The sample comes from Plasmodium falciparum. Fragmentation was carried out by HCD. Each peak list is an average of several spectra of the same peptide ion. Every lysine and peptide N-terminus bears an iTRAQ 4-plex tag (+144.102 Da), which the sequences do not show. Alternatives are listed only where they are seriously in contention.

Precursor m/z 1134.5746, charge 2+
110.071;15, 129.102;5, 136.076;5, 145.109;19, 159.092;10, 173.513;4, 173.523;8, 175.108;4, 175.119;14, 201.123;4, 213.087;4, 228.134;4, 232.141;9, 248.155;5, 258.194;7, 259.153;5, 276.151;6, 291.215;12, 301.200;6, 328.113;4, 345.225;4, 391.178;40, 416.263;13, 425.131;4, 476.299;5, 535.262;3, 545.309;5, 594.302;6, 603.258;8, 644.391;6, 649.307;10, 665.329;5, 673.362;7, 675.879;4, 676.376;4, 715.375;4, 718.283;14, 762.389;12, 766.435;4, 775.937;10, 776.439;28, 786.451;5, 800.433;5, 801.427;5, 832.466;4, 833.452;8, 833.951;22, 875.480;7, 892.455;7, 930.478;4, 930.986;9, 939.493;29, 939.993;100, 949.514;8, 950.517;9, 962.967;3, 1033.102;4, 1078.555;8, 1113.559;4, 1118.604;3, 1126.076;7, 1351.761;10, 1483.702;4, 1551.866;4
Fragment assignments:
y_1 +R: 175.119
y_2 +G: 232.141
y_3 +I: 345.225
y_4 +A: 416.263
y_5 +E: 545.309
y_6 +Q: 673.362
y_7 +I: 786.451
y_8 +Y: 949.514
y_9 +E: 1078.555
y_10²⁺ +K: 675.879
y_12²⁺ +TV: 775.937
y_13²⁺ +D: 833.452
y_15²⁺ +PD: 939.493
b_1 +M: 276.151
b_2 +D: 391.178
b_4 +PD: 603.258
b_5 +D: 718.283
y_15-H2O²⁺: 930.478
y_15-NH3²⁺: 930.986
a_1: 248.155
int. DPD: 328.113
int. PDDTVK: 800.433
Y immonium: 136.076
whole tag: 145.109
y_10²⁺+i: 676.376
int. PDDTVK+i: 801.427
y_8+i: 950.517
Suggested sequence: MDPDDTVKEYIQEAIGR - almost certain, 99%
Calculated mass: 2267.1347 Da
Explained intensity: 43%